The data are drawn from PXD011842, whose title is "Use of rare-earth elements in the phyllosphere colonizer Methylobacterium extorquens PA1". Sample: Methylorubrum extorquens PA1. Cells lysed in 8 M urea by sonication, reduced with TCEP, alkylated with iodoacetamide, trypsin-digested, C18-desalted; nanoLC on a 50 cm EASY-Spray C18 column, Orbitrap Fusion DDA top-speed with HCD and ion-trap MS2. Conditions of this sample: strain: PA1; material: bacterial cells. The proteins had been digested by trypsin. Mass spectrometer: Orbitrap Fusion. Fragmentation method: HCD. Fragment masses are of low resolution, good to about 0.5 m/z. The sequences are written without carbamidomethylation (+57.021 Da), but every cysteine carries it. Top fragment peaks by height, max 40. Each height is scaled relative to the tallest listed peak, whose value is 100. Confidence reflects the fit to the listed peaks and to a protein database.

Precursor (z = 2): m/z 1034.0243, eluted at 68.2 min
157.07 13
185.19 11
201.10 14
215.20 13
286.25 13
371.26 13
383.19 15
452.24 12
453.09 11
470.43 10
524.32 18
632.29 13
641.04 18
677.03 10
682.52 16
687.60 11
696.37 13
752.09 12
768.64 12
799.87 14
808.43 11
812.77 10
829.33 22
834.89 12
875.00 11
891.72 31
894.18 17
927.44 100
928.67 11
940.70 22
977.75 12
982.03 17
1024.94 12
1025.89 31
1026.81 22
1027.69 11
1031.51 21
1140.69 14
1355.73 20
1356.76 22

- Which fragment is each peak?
    524.32 y4
  696.37 y6
  927.44 y8
  1355.73 y12
  834.89 y15^2+
  891.72 y16^2+
  215.20 b2
  286.25 b3
  470.43 b5
  1140.69 b11
  157.07 y1-18
  452.24 b5-18
  371.26 a4
  1024.94 prec-18^2+
  1025.89 prec-17^2+

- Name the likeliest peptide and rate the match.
  TIALANKESLVCAGDAFMR [99%]

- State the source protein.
  1-deoxy-D-xylulose 5-phosphate reductoisomerase (dxr, A0A2N9ASX5), residues 117 to 135; it is shared, with other genes numbering 1.

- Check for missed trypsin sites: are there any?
  missed=1; after K7.

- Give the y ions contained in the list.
  y4, y6, y8, y12, y15 and y16.

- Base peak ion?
  The annotation at m/z 927.44 is y8, which stands for the last 8 residues (CAGDAFMR), charge 1+.